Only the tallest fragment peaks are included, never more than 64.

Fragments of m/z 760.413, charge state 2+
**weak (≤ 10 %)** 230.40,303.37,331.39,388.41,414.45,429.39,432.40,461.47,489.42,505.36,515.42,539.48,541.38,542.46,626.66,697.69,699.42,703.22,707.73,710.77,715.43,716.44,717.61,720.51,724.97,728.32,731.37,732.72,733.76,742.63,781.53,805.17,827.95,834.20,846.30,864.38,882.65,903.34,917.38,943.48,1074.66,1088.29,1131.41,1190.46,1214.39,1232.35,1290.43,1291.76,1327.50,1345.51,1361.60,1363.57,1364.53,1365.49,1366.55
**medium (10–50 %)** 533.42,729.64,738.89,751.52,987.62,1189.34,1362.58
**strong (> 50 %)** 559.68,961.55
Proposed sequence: (+229.16)-TTTPESDLGTLR
Chance of being right: 99%
Modified residues: a TMT 6/10/11-plex tag on the N-terminus
Elemental formula: C61[13C]4H111N16[15N]O24
Bond coverage: 5 of 11
Protein match: Teneurin-3 (TENM3, Q9P273)
Species: Homo sapiens
Measured neutral mass: 1518.811 Da
Residues whose order the peaks leave open: P4-D7, G9-R12
Peaks accounted for: a1 = 303.37 | b1 = 331.39 | b2-H2O = 414.45 | y4-NH3 = 429.39 | b2 = 432.40 | a3 = 505.36 | b3-H2O = 515.42 | b3 = 533.42 | y5-H2O = 541.38 | y5-NH3 = 542.46 | y5 = 559.68 | prec-H2O++ = 751.52 | b7-H2O = 943.48 | b7 = 961.55 | y9 = 987.62 | b8 = 1074.66

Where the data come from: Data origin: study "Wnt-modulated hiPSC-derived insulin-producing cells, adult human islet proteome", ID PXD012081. Organism of origin: Homo sapiens. Proteins were subjected to digestion with trypsin. Run on Orbitrap Fusion, fragmented with CID. The fragment scans are low resolution (about ±0.5 m/z).